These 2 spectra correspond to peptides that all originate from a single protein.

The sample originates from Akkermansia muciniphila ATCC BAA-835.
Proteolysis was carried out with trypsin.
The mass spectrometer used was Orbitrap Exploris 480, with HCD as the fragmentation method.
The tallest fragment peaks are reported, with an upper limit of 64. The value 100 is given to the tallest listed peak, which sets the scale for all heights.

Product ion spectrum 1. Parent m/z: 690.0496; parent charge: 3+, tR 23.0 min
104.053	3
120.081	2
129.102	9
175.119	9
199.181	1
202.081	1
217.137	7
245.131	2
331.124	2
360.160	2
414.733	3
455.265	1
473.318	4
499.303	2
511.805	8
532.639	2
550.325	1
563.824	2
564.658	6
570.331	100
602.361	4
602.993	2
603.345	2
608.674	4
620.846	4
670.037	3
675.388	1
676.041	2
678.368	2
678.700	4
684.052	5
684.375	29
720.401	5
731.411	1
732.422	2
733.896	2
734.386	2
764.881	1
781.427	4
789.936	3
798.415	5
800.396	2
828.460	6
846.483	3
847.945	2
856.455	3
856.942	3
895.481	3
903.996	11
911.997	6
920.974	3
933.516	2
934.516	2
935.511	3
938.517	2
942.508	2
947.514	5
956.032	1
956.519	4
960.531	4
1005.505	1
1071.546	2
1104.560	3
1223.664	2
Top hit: MLDIRVIRENPEEVKAR (very high)
Ions assigned:
  570.331 y14^3
  684.375 precursor-NH3^3
  903.996 y15-NH3^2
  175.119 y1
  217.137 a2
  828.460 y7
  911.997 b15^2
  947.514 b16^2
  684.052 precursor-H2O^3
  720.401 y12^2
  798.415 b13^2
  620.846 b10^2
  960.531 y16-NH3^2
  608.674 y15^3
  473.318 y4
  602.361 y5
  104.053 immonium M
  414.733 y7^2
  846.483 y14-NH3^2
  789.936 y13-NH3^2
  733.896 b12^2
  360.160 b3
  938.517 b16-H2O^2
  563.824 b9^2
  1223.664 b10-NH3
  942.508 y8
  847.945 b14^2
  245.131 b2
  499.303 b8^2
  1071.546 y9
  731.411 y6

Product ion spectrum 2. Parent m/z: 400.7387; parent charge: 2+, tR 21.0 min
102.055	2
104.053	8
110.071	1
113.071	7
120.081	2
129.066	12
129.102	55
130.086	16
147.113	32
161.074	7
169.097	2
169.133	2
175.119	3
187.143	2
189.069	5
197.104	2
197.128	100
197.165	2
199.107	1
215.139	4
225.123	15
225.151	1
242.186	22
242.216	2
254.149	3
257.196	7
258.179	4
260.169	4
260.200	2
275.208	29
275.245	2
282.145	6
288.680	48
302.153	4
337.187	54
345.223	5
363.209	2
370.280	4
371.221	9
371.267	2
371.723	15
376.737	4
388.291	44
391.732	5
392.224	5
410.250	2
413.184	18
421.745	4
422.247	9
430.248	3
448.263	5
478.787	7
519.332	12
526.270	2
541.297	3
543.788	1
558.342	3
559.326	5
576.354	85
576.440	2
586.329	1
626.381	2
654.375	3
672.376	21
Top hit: [Gln->pyro-Glu]-QIGMLKK (very high)
Ions assigned:
  197.128 a2
  576.354 y5
  129.102 y1-H2O
  288.680 y5^2
  388.291 y3
  147.113 y1
  275.208 y2
  242.186 internal LK
  413.184 b4
  130.086 y1-NH3
  225.123 b2
  519.332 y4
  104.053 immonium M
  161.074 internal GM-CO
  257.196 y2-H2O
  282.145 b3
  391.732 precursor-H2O^2
  189.069 internal GM
  392.224 precursor-NH3^2
  345.223 y6^2
  559.326 y5-NH3
  302.153 internal IGM
  260.169 y4^2
  370.280 y3-H2O
  258.179 y2-NH3
  254.149 a3
  430.248 internal GMLK
  371.267 y3-NH3
  526.270 b5

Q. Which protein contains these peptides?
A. Serine--tRNA ligase (serS, B2UPP6).

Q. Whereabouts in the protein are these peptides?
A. MLDIRVIRENPEEVKAR (1-17), QIGMLKK (59-65).

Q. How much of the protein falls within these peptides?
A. 24 of 426 residues; coverage 6%.